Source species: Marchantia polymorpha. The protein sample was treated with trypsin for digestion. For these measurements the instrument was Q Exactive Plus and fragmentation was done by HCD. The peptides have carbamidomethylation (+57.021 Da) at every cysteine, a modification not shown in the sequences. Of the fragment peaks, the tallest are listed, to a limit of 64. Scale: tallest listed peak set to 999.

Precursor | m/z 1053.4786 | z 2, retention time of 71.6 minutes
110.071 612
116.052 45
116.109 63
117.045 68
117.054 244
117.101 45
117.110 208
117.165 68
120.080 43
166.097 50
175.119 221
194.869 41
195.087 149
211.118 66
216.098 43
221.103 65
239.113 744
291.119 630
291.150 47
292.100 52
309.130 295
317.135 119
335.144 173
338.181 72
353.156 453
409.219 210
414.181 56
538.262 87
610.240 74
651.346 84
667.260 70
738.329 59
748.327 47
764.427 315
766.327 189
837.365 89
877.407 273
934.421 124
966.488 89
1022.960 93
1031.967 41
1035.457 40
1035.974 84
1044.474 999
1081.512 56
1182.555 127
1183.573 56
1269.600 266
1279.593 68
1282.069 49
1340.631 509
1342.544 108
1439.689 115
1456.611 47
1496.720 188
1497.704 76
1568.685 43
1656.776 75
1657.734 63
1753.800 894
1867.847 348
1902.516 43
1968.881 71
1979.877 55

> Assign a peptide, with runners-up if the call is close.
HTNPCGVASSESDLLEAYR - 0.99

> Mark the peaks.
175.119 is y1 | 338.181 is y2 | 409.219 is y3 | 538.262 is y4 | 651.346 is y5 | 764.427 is y6 | 966.488 is y8 | 1182.555 is y10 | 1269.600 is y11 | 1340.631 is y12 | 1439.689 is y13 | 1496.720 is y14 | 1753.800 is y16 | 877.407 is y16++ | 1867.847 is y17 | 934.421 is y17++ | 1968.881 is y18 | 239.113 is b2 | 353.156 is b3 | 610.240 is b5 | 667.260 is b6 | 766.327 is b7 | 837.365 is b8 | 1342.544 is b13 | 1568.685 is b15 | 221.103 is b2-H2O | 335.144 is b3-H2O | 748.327 is b7-H2O | 211.118 is a2 | 738.329 is a7 | 1044.474 is precursor-H2O++ | 216.098 is int TN | 414.181 is int PCGV | 110.071 is H immonium

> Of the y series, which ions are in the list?
y1, y2, y3, y4, y5, y6, y8, y10, y11, y12, y13, y14, y16, y17 and y18.

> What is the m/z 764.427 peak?
The ion at m/z 764.427 is y6, corresponding to the last 6 residues (LLEAYR), charge 1+.